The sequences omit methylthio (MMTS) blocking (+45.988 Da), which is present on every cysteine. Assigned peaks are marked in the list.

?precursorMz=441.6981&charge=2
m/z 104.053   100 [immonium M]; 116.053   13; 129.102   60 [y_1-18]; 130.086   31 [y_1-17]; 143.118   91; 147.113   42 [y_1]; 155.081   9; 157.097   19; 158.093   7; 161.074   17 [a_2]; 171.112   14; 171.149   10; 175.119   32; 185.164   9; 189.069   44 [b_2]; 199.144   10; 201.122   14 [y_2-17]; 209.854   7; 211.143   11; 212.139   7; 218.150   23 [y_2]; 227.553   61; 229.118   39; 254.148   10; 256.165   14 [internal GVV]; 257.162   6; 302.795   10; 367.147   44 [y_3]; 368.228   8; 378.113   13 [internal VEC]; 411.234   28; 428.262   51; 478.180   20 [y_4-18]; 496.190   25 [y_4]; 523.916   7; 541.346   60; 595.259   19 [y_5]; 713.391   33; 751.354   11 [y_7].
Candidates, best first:
- MGVVECAK (0.99)
Monoisotopic mass: 881.3809 Da
Error: +0.8 ppm
Intensity explained: 46%
Source protein: Proliferation-associated protein 2G4 (PA2G4, Q9UQ80)
Protein positions: 291-298
Species: Homo sapiens
Observed mass: 881.382 Da
Order not fixed by the main ion series: none

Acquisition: organism=Homo sapiens. Digest: trypsin. Source instrument: Q Exactive HF-X.